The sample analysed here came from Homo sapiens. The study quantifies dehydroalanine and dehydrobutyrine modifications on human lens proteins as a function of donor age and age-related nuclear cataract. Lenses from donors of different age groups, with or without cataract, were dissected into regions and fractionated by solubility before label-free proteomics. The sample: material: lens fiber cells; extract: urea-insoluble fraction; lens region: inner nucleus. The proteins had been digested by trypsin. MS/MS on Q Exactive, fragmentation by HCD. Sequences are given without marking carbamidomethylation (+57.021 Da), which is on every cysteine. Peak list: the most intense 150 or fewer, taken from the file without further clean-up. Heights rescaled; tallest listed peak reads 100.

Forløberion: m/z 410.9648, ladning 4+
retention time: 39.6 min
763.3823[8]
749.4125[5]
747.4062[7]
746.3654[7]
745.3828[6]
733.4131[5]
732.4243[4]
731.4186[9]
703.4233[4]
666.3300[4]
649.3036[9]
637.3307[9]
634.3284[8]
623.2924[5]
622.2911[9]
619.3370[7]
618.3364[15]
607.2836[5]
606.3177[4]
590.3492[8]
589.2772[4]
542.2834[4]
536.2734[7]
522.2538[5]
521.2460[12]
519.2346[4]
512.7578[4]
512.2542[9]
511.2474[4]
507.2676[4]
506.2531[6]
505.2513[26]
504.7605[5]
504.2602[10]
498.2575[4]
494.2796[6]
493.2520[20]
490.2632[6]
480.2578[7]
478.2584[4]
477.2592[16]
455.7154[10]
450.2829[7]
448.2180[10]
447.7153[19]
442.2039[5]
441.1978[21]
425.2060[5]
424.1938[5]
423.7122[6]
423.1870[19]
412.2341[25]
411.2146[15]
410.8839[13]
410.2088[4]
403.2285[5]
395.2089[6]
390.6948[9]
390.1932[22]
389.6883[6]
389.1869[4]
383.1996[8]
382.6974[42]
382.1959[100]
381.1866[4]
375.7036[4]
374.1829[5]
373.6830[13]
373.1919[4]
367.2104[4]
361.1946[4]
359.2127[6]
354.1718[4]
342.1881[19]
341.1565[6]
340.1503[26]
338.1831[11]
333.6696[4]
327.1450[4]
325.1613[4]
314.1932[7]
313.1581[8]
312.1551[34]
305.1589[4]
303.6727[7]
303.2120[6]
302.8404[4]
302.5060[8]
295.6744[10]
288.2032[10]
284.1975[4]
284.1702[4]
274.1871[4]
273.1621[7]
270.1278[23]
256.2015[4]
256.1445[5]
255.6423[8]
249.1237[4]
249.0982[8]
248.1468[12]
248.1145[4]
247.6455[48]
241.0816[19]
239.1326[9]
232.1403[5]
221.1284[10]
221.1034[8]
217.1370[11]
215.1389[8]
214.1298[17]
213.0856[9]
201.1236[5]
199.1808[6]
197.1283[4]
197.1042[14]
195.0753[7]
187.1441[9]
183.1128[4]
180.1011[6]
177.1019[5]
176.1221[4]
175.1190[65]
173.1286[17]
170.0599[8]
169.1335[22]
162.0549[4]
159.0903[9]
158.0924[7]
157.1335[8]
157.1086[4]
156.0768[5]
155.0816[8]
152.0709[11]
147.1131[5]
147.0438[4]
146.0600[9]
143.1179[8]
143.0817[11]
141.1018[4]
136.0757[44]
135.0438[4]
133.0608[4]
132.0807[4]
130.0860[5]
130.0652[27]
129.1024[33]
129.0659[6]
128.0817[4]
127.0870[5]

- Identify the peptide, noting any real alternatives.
  GRQYLLM(+15.99)PGDYRR
Chance of being right: 99%
Other possibilities: nothing close

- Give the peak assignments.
  175.1190 → y1
494.2796 → y3
247.6455 → y3++
305.1589 → y4++
666.3300 → y5
333.6696 → y5++
763.3823 → y6
382.1959 → y6++
455.7154 → y7++
512.2542 → y8++
214.1298 → b2
342.1881 → b3
505.2513 → b4
618.3364 → b5
731.4186 → b6
157.1086 → y1-H2O
158.0924 → y1-NH3
477.2592 → y3-NH3
239.1326 → y3-NH3++
649.3036 → y5-NH3
373.1919 → y6-H2O++
373.6830 → y6-NH3++
423.7122 → y7-CH4SO++
480.2578 → y8-CH4SO++
197.1042 → b2-NH3
325.1613 → b3-NH3
314.1932 → a3
703.4233 → a6
589.2772 → internal-PGDYR
136.0757 → imm Y
176.1221 → y1 isotope
248.1468 → y3++ isotope
374.1829 → y6-NH3++ isotope
382.6974 → y6++ isotope
383.1996 → y6++ 2nd isotope
478.2584 → y3-NH3 isotope
506.2531 → b4 isotope
512.7578 → y8++ isotope
619.3370 → b5 isotope
732.4243 → b6 isotope

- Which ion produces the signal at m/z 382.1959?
  That's y6++ at m/z 382.1959, in other words the last 6 residues (PGDYRR), charge 2+.

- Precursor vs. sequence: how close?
  theoretical_mz=410.9636; error=+2.9 ppm.

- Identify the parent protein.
  Gamma-crystallin D (CRYGD, P07320), residues 141 to 153.